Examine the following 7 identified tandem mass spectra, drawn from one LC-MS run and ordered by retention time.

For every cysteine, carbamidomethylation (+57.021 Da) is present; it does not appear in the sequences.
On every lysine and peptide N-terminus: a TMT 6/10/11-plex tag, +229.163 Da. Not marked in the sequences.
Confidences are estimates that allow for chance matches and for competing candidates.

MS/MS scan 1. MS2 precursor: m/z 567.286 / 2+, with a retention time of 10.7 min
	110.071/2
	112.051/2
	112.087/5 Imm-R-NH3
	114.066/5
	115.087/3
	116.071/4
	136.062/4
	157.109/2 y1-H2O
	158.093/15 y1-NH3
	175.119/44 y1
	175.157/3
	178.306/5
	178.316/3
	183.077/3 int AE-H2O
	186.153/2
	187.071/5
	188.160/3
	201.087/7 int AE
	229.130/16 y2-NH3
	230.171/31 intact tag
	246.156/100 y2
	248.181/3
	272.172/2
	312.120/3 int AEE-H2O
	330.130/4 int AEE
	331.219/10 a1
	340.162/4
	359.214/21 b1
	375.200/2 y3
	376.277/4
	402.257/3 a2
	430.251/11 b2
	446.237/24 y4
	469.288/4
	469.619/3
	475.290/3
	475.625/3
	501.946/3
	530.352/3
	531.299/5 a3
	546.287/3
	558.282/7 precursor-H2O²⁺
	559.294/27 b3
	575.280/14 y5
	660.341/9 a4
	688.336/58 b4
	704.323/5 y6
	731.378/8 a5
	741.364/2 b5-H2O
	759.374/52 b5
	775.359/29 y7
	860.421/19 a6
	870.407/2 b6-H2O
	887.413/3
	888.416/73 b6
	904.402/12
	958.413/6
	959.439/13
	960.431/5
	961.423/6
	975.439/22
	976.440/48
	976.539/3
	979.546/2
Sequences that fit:
1. EAEEAEAR (0.99)

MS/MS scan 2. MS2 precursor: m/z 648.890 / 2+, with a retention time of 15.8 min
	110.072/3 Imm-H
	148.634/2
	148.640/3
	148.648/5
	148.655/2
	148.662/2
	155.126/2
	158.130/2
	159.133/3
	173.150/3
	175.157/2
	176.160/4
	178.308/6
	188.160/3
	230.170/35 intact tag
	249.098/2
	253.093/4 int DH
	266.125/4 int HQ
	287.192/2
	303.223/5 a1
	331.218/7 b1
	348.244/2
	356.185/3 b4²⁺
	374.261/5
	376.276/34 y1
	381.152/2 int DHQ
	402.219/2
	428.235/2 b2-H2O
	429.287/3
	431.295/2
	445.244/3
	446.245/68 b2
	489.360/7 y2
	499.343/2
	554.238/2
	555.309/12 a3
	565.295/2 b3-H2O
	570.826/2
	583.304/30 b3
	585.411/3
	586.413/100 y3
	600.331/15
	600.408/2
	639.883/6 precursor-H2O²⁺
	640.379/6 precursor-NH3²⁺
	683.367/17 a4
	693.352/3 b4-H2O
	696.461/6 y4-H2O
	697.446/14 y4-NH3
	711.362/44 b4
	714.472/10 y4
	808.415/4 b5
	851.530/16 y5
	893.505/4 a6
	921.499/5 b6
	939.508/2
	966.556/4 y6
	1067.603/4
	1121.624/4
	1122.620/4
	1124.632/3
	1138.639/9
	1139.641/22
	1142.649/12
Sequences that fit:
1. TDHQPIK (0.99)

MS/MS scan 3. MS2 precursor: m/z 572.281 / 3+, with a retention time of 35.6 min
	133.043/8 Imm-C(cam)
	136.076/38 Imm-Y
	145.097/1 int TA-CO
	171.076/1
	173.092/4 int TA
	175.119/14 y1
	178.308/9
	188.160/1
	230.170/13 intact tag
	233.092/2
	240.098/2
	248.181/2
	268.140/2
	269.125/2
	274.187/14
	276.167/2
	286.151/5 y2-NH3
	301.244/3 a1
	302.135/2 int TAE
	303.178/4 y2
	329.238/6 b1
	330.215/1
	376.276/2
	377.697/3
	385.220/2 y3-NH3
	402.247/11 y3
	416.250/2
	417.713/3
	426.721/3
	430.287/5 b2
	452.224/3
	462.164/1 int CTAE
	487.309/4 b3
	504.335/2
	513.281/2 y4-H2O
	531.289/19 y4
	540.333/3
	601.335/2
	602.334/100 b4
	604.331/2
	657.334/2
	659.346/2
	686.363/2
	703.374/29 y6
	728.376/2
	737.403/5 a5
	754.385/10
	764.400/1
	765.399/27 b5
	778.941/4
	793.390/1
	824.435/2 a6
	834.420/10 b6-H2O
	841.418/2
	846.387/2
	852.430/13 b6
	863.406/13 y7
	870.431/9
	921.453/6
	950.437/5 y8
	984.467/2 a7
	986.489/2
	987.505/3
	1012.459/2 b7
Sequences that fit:
1. VTGDYSCTAEVQR (0.98)
Protein: Probable pectin methylesterase CGR2 (CGR2, Q9M2Y6); Protein positions: 66-78

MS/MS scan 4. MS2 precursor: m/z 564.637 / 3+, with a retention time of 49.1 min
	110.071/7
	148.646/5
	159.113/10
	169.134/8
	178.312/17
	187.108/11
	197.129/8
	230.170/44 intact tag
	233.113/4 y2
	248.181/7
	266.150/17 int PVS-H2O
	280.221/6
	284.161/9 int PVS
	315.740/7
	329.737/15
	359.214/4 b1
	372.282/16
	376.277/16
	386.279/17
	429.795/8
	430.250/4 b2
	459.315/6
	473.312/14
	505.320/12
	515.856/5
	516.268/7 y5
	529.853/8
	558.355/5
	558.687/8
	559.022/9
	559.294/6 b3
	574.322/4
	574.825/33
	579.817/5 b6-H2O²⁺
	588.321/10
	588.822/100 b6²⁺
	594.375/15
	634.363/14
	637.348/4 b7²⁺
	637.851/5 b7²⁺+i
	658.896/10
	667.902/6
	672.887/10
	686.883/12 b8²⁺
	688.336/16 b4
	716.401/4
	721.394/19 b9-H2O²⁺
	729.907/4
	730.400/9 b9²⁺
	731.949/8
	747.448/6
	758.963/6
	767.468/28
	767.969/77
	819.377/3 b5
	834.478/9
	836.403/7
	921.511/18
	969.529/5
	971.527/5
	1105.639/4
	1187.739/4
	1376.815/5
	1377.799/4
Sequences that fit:
1. EAEEMKPVSVD (0.99)
Probable co-eluting peptide: KAISSLEEK (3+), giving y1 376.277, y2 505.320, y3 634.363, y4 747.448, y5 834.478, y6 921.511, y8 1105.639, b7 1187.739

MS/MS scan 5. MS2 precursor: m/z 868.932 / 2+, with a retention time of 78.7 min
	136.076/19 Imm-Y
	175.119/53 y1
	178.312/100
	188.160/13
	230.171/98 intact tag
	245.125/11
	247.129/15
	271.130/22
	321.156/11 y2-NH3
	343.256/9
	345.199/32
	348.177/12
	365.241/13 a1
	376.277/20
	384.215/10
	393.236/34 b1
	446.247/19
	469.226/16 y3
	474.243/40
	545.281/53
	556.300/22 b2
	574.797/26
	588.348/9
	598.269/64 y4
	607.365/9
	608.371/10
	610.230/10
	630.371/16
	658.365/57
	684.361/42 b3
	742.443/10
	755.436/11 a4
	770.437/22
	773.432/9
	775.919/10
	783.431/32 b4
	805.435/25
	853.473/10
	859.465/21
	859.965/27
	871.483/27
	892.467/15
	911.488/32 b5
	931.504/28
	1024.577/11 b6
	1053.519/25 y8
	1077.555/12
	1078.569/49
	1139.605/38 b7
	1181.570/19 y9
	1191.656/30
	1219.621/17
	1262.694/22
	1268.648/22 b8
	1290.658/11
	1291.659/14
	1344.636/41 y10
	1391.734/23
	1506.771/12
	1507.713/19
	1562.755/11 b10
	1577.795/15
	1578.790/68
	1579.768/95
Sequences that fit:
1. YYQVQIDEMYR (0.99)
Probable co-eluting peptide: DEALFSANAAALASR (2+), giving b2 474.243, b3 545.281, y6 588.348, b4 658.365, y8 773.432, b5 805.435, b6 892.467, y10 931.504, b8 1077.555, y11 1078.569, y12 1191.656, b10 1219.621, y13 1262.694, b11 1290.658, y14 1391.734

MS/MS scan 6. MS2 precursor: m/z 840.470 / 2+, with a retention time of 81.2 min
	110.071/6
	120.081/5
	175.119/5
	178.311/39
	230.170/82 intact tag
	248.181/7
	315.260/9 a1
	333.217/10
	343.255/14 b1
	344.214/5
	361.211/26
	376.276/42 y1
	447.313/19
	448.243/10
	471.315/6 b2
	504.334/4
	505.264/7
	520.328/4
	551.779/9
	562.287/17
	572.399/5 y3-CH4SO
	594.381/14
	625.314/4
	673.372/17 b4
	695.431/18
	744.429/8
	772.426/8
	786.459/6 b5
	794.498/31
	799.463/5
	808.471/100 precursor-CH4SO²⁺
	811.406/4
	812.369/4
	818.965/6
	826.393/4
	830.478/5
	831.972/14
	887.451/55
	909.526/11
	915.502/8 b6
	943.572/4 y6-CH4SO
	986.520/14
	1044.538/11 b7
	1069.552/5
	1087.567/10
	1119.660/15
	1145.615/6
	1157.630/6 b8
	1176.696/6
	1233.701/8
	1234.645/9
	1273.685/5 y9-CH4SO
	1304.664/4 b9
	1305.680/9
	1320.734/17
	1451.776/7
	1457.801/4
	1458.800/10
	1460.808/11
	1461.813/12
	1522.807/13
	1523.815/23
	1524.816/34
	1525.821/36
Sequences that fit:
1. IQSDLEELM[Oxidation]K (0.90)

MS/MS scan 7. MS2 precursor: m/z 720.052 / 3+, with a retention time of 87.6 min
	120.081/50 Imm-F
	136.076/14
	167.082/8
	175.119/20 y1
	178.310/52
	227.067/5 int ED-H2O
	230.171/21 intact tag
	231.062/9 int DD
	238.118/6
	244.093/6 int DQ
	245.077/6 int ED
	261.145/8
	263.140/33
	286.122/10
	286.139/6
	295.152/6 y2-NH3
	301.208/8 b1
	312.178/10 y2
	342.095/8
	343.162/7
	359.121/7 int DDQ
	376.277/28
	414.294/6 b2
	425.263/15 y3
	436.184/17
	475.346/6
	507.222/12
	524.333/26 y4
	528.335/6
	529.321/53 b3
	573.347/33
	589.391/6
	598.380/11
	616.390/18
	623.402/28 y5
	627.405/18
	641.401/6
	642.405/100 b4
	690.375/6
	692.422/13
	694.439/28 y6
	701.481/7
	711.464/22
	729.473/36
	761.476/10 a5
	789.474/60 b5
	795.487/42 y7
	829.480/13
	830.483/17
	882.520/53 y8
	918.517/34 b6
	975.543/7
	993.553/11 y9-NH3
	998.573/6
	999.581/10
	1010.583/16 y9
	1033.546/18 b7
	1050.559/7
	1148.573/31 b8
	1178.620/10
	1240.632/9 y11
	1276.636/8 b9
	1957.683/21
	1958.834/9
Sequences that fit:
1. ALDLFEDDQSTAVVLHR (0.99)

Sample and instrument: Material from Arabidopsis thaliana was analysed. Seedlings lysed in urea/SDS buffer, FASP digestion, TMT6 labelling, offline pre-fractionation on Ultimate 3000, nano-LC-MS/MS on Orbitrap Fusion Lumos with EASY-nLC; Proteome Discoverer 2.1 and Scaffold Q+. Experimental condition: strain: Col-4; material: seedlings; genotype: wild type; medium: half-strength Murashige and Skoog, 1% sucrose, agar; fraction: 5. Cleavage enzyme: trypsin. These are HCD spectra acquired on Orbitrap Fusion Lumos.